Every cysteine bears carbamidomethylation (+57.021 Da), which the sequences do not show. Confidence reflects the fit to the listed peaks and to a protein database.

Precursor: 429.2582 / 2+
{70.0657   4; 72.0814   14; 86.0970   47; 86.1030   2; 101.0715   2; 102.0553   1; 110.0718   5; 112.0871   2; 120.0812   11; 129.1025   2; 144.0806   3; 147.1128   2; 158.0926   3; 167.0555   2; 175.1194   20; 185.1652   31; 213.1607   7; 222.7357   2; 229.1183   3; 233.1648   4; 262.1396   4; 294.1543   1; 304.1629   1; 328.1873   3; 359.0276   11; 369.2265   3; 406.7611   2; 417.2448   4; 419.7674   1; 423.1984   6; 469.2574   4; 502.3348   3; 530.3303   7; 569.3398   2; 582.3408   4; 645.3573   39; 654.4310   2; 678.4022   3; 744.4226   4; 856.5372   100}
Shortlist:
* LVDLIER	confident, 99%
Modified residues: none | Intensity explained: 51% | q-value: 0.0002 | Protein's organism: Sordaria macrospora
Explained peaks: y1 = 175.1194; y2 = 304.1629; y3 = 417.2448; y4 = 530.3303; y5 = 645.3573; y6 = 744.4226; b2 = 213.1607; b3 = 328.1873; y1-NH3 = 158.0926; a2 = 185.1652; int(DL) = 229.1183; immonium V = 72.0814; immonium L/I = 86.0970; immonium E = 102.0553; immonium R-NH3 = 112.0871

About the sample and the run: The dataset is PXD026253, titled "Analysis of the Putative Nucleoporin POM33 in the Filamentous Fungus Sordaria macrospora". The sample is from Sordaria macrospora. Recorded for this sample: material: mycelium; medium: biomalt maize medium (BMM), liquid; time: 3 days growth; extract: anti-TagRFP-T pulldown, in-gel tryptic digest. Proteolytic enzyme: trypsin. Tandem mass spectra were obtained on Q Exactive HF. Note that fragments of known charge are reported as if singly charged.